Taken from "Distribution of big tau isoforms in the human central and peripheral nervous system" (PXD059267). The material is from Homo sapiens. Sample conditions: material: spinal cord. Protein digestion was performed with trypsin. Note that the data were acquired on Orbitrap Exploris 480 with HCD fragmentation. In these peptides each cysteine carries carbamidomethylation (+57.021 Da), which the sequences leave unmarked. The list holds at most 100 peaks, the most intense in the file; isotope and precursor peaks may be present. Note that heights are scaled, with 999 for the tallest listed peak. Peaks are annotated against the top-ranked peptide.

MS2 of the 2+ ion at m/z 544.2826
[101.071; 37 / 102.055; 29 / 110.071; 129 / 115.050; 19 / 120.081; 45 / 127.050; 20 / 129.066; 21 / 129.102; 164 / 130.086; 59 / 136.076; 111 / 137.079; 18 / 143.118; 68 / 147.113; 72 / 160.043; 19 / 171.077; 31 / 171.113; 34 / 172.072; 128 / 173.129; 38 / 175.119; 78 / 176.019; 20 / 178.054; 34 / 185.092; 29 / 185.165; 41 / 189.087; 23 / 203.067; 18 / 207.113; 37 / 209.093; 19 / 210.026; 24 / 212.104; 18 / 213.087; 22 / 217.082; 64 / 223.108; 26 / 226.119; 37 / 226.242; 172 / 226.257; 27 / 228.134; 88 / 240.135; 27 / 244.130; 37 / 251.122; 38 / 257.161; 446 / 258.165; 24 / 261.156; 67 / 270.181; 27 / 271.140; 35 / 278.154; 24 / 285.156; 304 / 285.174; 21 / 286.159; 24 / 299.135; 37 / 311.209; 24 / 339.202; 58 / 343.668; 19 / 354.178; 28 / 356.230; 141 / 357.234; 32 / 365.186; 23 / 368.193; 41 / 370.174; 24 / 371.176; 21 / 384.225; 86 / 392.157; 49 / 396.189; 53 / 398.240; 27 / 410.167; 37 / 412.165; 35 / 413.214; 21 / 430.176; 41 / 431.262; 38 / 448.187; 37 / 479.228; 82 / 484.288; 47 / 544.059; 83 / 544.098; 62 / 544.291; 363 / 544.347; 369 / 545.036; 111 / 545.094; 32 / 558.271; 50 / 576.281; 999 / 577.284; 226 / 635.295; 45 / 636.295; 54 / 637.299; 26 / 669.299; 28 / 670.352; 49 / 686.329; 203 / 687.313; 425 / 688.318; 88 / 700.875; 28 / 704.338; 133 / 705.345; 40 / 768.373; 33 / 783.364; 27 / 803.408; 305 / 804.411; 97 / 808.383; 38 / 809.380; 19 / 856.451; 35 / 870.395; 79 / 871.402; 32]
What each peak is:
- y1, 147.113
- y2, 278.154
- y3, 365.186
- y5, 479.228
- y6, 576.281
- y7, 704.338
- y8, 803.408
- b2, 115.050
- b3, 172.072
- b4, 285.156
- b5, 384.225
- y1-H2O, 129.102
- y1-NH3, 130.086
- y6-H2O, 558.271
- y7-H2O, 686.329
- y7-NH3, 687.313
- y7-H2O++, 343.668
- a4, 257.161
- a5, 356.230
- internal GL-CO, 143.118
- internal GL, 171.113
- internal PGG, 212.104
- internal QP, 226.119
- internal VQ, 228.134
- internal GLV, 270.181
- internal PGGS, 299.135
- internal GLVQ, 398.240
- internal PGGSM, 430.176
- imm. Q, 101.071
- a4 iso1, 258.165
- b4 iso1, 286.159
- a5 iso1, 357.234
- y6 iso1, 577.284
- y7-NH3 iso1, 688.318
- y7 iso1, 705.345
- y8 iso1, 804.411
Best hit: GGGLVQPGGSMK
Est. probability: 0.99
PTMs: none | Chemical formula: C45H78N14O15S | Theoretical neutral mass: 1086.5492 Da | Mass error: +1.3 ppm | Neutral mass: 1086.551 Da